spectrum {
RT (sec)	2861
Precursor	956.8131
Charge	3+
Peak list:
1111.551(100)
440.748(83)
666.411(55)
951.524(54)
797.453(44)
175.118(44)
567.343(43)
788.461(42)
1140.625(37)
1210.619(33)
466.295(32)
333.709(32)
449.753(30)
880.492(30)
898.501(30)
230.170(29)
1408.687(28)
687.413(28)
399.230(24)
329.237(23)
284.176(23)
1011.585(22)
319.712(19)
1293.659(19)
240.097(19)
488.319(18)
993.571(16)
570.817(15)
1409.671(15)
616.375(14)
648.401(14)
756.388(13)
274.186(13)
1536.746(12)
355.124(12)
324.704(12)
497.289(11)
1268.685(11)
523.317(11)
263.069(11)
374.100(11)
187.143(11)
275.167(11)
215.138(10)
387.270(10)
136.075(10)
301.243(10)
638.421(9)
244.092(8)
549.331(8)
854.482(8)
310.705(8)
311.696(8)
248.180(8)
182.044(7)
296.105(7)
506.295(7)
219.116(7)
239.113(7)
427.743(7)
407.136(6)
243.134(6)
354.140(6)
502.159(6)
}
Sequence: (tmt)-VHTVMTLEQQDM(ox)VC(cam)YTAQTLVR (very strong, 99%)
Elemental formula: C119[13C]4H203N32[15N]O39S3 | Calculated monoisotopic mass: 2867.4183 Da | Precursor error: -0.3 ppm | Share of listed intensity explained: 88% | Bonds covered: 20 of 21 | Protein: Interleukin enhancer-binding factor 2 (ILF2, Q12905) | Protein's organism: Homo sapiens | Observed mass: 2867.417 Da | Residues the ladder does not order: Q10-D11
Peaks accounted for:
m/z 1111.551: y9
m/z 440.748: b6-H2O 2+
m/z 666.411: b4
m/z 951.524: y8
m/z 797.453: b5
m/z 175.118: y1
m/z 567.343: b3
m/z 788.461: y7
m/z 1140.625: b8
m/z 1210.619: y10
m/z 466.295: b2
m/z 333.709: b4 2+
m/z 449.753: b6 2+
m/z 880.492: b6-H2O
m/z 898.501: b6
m/z 230.170: intact tag
m/z 1408.687: y12-CH4SO
m/z 687.413: y6
m/z 399.230: b5 2+
m/z 329.237: b1
m/z 284.176: b3 2+
m/z 1011.585: b7
m/z 1293.659: y11-CH4SO
m/z 488.319: y4
m/z 993.571: b7-H2O
m/z 570.817: b8 2+
m/z 616.375: y5
m/z 648.401: b4-H2O
m/z 756.388: b11 2+
m/z 274.186: y2
m/z 1536.746: y13-CH4SO
m/z 324.704: b4-H2O 2+
m/z 497.289: b7-H2O 2+
m/z 1268.685: b9
m/z 263.069: internal DM(ox)
m/z 187.143: internal TL-CO
m/z 275.167: b3-H2O 2+
m/z 215.138: internal TL
m/z 387.270: y3
m/z 136.075: imm(Y)
m/z 301.243: a1
m/z 638.421: a4
m/z 244.092: internal QD
m/z 549.331: b3-H2O
m/z 506.295: b7 2+
m/z 239.113: internal HT
m/z 243.134: internal LE

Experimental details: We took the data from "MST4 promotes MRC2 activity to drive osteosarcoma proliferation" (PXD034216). Sample source (organism): Homo sapiens. Sample conditions: strain: SaOS-2; material: osteosarcoma cells; tmt mix: MST4 overexpression and empty vector control, three replicates each. The protease here was trypsin. Setup: Orbitrap Fusion, HCD.